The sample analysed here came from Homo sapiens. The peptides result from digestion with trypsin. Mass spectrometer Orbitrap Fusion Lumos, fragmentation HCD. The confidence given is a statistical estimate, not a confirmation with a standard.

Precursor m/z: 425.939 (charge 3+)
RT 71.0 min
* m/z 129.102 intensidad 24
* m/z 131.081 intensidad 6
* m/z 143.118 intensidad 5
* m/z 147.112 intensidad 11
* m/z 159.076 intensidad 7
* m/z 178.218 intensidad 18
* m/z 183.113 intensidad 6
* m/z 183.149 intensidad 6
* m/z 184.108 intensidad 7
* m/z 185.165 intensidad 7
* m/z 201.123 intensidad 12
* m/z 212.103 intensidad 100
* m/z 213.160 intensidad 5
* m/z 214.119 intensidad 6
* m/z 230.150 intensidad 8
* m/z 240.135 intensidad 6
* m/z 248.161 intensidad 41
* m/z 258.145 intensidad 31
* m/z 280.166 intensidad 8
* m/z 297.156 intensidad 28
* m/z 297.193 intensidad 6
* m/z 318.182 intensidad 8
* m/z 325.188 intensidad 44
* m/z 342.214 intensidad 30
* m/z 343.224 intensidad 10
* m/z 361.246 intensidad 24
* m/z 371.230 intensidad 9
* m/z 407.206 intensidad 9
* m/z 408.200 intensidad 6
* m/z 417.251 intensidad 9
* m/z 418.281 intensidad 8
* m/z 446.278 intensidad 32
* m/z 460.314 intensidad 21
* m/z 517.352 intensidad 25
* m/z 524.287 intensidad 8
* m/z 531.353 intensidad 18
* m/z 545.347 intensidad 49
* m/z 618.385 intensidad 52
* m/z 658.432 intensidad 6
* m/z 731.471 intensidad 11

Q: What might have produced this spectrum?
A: KFGIVLSAVITK
Estimated probability: 99%

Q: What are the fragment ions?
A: {"y(6)": 618.385, "b(5)": 545.347, "y(2)": 248.161, "b(4)": 446.278, "SAV internal": 258.145, "a(5)": 517.352, "y(3)": 361.246, "y(1)-H2O": 129.102, "y(4)": 460.314, "y(5)": 531.353, "y(1)": 147.112, "y(7)": 731.471, "FGIV internal": 417.251, "VLSA internal": 371.230, "a(4)": 418.281, "y(2)-H2O": 230.150, "FGI internal": 318.182, "b(6)": 658.432, "SAV-H2O internal": 240.135}

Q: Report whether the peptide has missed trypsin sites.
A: The enzyme failed to cut after K1, giving a count of 1.